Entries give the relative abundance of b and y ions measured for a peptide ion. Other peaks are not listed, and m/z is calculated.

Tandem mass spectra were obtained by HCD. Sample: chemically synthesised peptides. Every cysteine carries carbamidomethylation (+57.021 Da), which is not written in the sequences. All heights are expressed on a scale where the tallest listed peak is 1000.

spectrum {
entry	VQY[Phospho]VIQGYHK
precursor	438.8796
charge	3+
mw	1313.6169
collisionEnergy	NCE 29
(373.20,1000) y6++,
(147.11,810) y1,
(471.16,480) b3,
(504.26,470) y4,
(570.23,400) b4,
(632.32,180) y5,
(284.17,150) y2,
(228.13,120) b2,
(745.40,100) y6,
(447.24,30) y3,
(683.32,20) b5
}

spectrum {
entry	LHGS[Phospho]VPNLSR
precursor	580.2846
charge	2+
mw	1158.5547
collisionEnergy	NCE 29
(523.74,1000) y9++,
(251.15,940) b2,
(586.33,610) y5,
(909.42,260) y8,
(685.40,160) y6,
(308.17,110) b3,
(175.12,60) y1,
(852.40,40) y7,
(262.15,30) y2,
(475.17,30) b4,
(574.24,30) b5
}

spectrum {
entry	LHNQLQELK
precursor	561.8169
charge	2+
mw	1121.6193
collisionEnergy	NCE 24
(872.48,1000) y7,
(505.27,960) y8++,
(251.15,800) b2,
(260.20,180) y2,
(863.44,180) b7,
(147.11,110) y1,
(976.52,100) b8,
(758.44,90) y6,
(517.30,70) y4,
(630.38,70) y5,
(365.19,60) b3,
(389.24,60) y3,
(493.25,50) b4,
(606.34,50) b5,
(734.39,50) b6,
(432.22,40) b7++,
(1009.54,20) y8,
(488.76,10) b8++
}

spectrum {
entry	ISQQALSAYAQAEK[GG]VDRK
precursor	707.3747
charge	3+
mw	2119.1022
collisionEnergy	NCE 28
(832.44,1000) y14++,
(740.38,870) y12++,
(796.92,780) y13++,
(896.47,690) y15++,
(1004.02,610) y17++,
(960.50,250) y16++,
(696.87,230) y11++,
(661.35,170) y10++,
(959.53,150) y7,
(1158.62,150) y9,
(303.21,140) y2,
(201.12,110) b2,
(579.81,100) y9++,
(1087.59,100) y8,
(1321.69,100) y10,
(528.28,80) b5,
(457.24,70) b4,
(1479.76,70) y12,
(418.24,60) y3,
(544.30,50) y8++,
(759.45,50) y5,
(1392.72,50) y11,
(147.11,40) y1,
(329.18,40) b3,
(480.27,30) y7++,
(517.31,30) y4,
(641.36,20) b6
}

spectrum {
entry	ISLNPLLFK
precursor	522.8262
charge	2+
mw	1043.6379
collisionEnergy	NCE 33
(931.56,1000) y8,
(617.40,950) y5,
(844.53,550) y7,
(731.45,470) y6,
(201.12,410) b2,
(407.27,230) y3,
(294.18,200) y2,
(147.11,100) y1,
(525.30,100) b5,
(638.39,80) b6,
(428.25,40) b4,
(520.35,40) y4,
(309.20,30) y5++,
(314.21,10) b3,
(366.23,10) y6++
}

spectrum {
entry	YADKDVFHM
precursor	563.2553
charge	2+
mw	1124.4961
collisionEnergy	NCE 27
(150.06,1000) y1,
(839.39,370) b7,
(481.72,360) y8++,
(891.40,360) y7,
(287.12,320) y2,
(446.21,320) y7++,
(235.11,270) b2,
(648.28,230) y5,
(776.38,150) y6,
(350.13,110) b3,
(962.44,110) y8,
(434.19,100) y3,
(533.25,90) y4,
(593.26,90) b5,
(692.33,90) b6,
(388.69,40) y6++,
(478.23,40) b4
}

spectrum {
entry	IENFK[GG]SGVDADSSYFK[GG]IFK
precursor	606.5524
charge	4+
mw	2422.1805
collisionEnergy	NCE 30
(796.47,1000) y5,
(243.13,750) b2,
(649.40,730) y4,
(294.18,700) y2,
(959.53,490) y6,
(407.27,470) y3,
(147.11,450) y1,
(504.25,310) b4,
(1046.57,310) y7,
(357.18,280) b3,
(1133.60,240) y8,
(717.85,220) y11++,
(398.74,210) y5++,
(839.41,190) y14++,
(1248.63,190) y9,
(480.27,170) y6++,
(624.82,150) y9++,
(567.30,120) y8++,
(660.34,120) y10++,
(795.89,120) y13++,
(588.29,90) b10++,
(767.38,90) y12++,
(989.51,80) b8,
(373.70,70) b5++,
(523.79,60) y7++,
(552.77,50) b9++,
(640.65,50) y15+++,
(645.80,50) b11++,
(833.42,50) b6,
(1434.69,40) y11
}

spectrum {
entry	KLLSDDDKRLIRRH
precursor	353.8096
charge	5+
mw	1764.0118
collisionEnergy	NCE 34
(326.89,1000) y7+++,
(156.08,486) y1,
(242.19,405) b2,
(365.23,351) y8+++,
(403.57,351) y9+++,
(470.92,297) y11+++,
(355.27,270) b3,
(441.91,243) y10+++,
(284.19,81) y6+++,
(347.73,81) y5++,
(312.18,54) y2,
(489.83,54) y7++,
(291.19,27) y4++,
(547.34,27) y8++
}

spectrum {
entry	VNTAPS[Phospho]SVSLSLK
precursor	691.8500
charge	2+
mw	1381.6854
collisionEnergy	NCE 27
(499.25,1000) y9++,
(997.50,1000) y9,
(214.12,520) b2,
(315.17,440) b3,
(1169.58,260) y11,
(386.20,240) b4,
(1068.53,210) y10,
(534.77,140) y10++,
(147.11,130) y1,
(733.45,120) y7,
(347.23,110) y3,
(547.34,100) y5,
(585.29,100) y11++,
(260.20,70) y2,
(460.31,60) y4
}

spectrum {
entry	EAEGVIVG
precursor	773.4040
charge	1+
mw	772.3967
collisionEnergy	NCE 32
(486.22,1000) b5,
(387.15,400) b4,
(599.30,300) b6,
(201.09,220) b2,
(330.13,150) b3,
(175.11,120) y2
}

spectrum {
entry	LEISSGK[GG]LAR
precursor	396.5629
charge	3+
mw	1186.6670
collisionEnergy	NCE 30
(832.46,1000) y7,
(243.13,680) b2,
(359.24,610) y3,
(745.43,530) y6,
(175.12,420) y1,
(658.40,410) y5,
(246.16,360) y2,
(601.38,210) y4,
(373.22,190) y6++,
(416.74,170) y7++,
(301.19,140) y4++,
(329.70,100) y5++,
(471.77,100) b8++,
(415.22,90) b7++,
(356.22,60) b3,
(473.28,60) y8++,
(587.30,60) b6,
(443.25,30) b4
}

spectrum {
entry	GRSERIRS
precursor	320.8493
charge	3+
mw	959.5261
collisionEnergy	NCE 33
(330.69,1000) y5++,
(374.21,760) y6++,
(293.66,550) b5++,
(375.24,380) y3,
(262.15,330) y2,
(430.20,330) b4,
(301.16,320) b3,
(214.13,250) b2,
(266.17,120) y4++,
(106.05,90) y1,
(350.20,70) b6++
}